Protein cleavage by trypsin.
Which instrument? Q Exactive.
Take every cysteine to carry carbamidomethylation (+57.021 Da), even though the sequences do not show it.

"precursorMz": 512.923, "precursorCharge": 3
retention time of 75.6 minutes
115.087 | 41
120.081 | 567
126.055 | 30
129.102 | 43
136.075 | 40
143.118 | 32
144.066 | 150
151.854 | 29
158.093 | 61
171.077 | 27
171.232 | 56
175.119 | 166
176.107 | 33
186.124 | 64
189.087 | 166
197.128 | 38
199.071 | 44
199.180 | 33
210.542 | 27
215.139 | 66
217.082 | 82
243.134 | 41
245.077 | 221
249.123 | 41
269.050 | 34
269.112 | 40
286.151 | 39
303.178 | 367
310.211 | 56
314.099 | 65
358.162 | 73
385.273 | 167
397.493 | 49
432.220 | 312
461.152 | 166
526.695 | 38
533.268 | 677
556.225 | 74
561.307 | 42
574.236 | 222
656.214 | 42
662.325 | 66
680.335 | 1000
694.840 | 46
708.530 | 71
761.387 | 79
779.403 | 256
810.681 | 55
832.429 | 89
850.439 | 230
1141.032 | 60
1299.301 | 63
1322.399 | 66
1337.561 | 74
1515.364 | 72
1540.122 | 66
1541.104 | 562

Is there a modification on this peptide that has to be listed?
No modification to report.

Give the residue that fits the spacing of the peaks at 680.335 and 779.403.
gap=99.068; residue=valine (V); residue mass=99.068

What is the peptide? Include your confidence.
1. DTDELIAVFTEGAR - 0.99

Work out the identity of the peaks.
175.119 is y1, 303.178 is y3, 432.220 is y4, 533.268 is y5, 680.335 is y6, 779.403 is y7, 850.439 is y8, 217.082 is b2, 461.152 is b4, 574.236 is b5, 158.093 is y1-NH3, 286.151 is y3-NH3, 662.325 is y6-H2O, 761.387 is y7-H2O, 832.429 is y8-H2O, 199.071 is b2-H2O, 314.099 is b3-H2O, 556.225 is b5-H2O, 189.087 is a2, 215.139 is int EL-CO, 243.134 is int EL, 245.077 is int DE, 249.123 is int FT, 358.162 is int DEL, 120.081 is F immonium